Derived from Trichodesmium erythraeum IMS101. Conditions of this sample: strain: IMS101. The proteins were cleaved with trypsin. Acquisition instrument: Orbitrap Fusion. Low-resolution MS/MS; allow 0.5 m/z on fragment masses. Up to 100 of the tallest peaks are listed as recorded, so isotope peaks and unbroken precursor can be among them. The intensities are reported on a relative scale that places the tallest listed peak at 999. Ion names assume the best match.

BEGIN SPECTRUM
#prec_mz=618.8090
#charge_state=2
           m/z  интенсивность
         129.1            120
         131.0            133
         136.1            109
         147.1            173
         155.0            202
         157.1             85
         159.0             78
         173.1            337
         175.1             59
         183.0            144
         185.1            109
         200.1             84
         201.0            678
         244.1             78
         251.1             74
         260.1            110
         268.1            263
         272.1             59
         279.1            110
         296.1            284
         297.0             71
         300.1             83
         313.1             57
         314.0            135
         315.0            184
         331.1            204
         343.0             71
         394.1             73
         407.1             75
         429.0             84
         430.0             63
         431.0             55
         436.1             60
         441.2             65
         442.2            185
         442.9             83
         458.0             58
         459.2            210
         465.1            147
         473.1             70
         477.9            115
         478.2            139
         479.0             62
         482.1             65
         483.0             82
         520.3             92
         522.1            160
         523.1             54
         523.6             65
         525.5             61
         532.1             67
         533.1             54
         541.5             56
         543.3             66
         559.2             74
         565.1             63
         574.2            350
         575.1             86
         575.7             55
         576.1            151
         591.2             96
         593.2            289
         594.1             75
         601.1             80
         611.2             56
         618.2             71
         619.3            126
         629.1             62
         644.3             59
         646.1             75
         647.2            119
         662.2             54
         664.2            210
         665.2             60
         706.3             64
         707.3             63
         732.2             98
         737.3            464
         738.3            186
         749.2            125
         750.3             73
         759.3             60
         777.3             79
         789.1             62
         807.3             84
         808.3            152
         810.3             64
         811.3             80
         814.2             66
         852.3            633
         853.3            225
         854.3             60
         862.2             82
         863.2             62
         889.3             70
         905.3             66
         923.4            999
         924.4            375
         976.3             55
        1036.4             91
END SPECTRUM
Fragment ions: 129.1 y1-H2O, 136.1 immonium Y, 147.1 y1, 173.1 a2, 183.0 b2-H2O, 201.0 b2, 260.1 y2, 296.1 b3-H2O, 313.1 y3-H2O, 314.0 b3, 331.1 y3, 441.2 y4-H2O, 442.2 y4-NH3, 459.2 y4, 482.1 b5-H2O, 574.2 y5, 575.1 y5 iso1, 737.3 y6, 738.3 y6 iso1, 852.3 y7, 853.3 y7 iso1, 889.3 b8-NH3, 905.3 y8-H2O, 923.4 y8, 924.4 y8 iso1, 1036.4 y9
ID: EAIADYDQAIK (confident, 99%)
Mods: none | Precursor mass error: +0.1 ppm | Bonds covered: 9 of 10 | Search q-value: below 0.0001 | Neutral mass: 1235.603 Da